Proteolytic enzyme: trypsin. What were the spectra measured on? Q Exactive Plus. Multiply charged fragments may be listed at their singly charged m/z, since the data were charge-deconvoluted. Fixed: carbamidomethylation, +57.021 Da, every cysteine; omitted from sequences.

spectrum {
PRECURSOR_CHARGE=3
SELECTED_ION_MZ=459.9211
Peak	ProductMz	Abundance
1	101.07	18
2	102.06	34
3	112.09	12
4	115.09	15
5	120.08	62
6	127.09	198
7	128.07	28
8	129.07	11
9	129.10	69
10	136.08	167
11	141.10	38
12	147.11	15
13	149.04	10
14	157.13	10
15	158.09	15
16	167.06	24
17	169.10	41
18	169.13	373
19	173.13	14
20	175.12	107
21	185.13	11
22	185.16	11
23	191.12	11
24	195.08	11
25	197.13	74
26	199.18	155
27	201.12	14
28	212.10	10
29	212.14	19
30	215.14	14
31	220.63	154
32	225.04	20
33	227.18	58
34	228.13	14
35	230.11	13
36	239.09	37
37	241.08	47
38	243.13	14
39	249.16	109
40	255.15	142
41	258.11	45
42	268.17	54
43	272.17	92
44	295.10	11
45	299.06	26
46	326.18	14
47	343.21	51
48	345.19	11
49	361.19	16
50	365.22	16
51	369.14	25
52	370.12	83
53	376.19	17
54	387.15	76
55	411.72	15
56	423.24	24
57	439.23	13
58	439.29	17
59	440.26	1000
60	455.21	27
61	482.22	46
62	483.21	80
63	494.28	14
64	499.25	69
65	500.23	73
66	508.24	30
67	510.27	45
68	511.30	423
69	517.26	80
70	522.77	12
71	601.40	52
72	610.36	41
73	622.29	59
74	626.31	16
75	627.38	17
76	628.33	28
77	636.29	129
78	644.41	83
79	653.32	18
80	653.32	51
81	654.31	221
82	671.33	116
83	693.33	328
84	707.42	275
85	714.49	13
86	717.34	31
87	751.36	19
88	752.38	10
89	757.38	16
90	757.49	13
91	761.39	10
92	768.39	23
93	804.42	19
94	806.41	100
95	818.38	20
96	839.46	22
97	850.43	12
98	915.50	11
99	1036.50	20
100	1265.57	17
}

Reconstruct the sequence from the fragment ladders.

Neutral mass 1376.741 Da (precursor m/z 459.9211, 3+).

y series, C-terminal residue first, counted from water plus a proton (19.018):
y1 175.12: +156.10 = R
y2 272.17: +97.05 = P
y3 343.21: +71.04 = A
y4 440.26: +97.05 = P
y5 511.30: +71.04 = A
y6 610.36: +99.06 = V
y7 707.42: +97.06 = P
From: last y ion; to: whole peptide (MH+); difference: 670.33 = a stretch that the mass alone does not identify

b ladder (N-terminus first), start = proton (1.007):
b2 258.11: +257.10 = a mass that would fit A + W, or C(+57.02) + P, or E + Q
b3 387.15: +129.04 = E
b4 500.23: +113.08 = L/I
b5 671.33: +171.10 = K(+43.01)
b6 768.39: +97.06 = P

So far the sequence reads <gap 257.10>ELK(carb)PVAPAPR, with masses in place of the unread parts. Read L as L or I.

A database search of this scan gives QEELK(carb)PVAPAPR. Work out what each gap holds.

QE accounts for the 257.10 gap (calc. 257.101).
Its calculated mass is 1376.741 Da, and the precursor gives 1376.741.

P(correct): 90%
Peak labels: 175.12 = y_1, 272.17 = y_2, 343.21 = y_3, 440.26 = y_4, 220.63 = y_4 2+, 511.30 = y_5, 610.36 = y_6, 707.42 = y_7, 258.11 = b_2, 387.15 = b_3, 500.23 = b_4, 671.33 = b_5, 768.39 = b_6, 158.09 = y_1-NH3, 255.15 = y_2-NH3, 326.18 = y_3-NH3, 423.24 = y_4-NH3, 241.08 = b_2-NH3, 369.14 = b_3-H2O, 370.12 = b_3-NH3, 482.22 = b_4-H2O, 483.21 = b_4-NH3, 653.32 = b_5-H2O, 654.31 = b_5-NH3, 751.36 = b_6-NH3, 376.19 = b_6-NH3 2+, 850.43 = b_7-NH3, 101.07 = a_1, 230.11 = a_2, 141.10 = internal-AP-CO, 169.10 = internal-AP, 169.13 = internal-PV-CO, 197.13 = internal-PV, 215.14 = internal-EL-CO, 243.13 = internal-EL, 268.17 = internal-PVA, 102.06 = immonium E, 112.09 = immonium R-NH3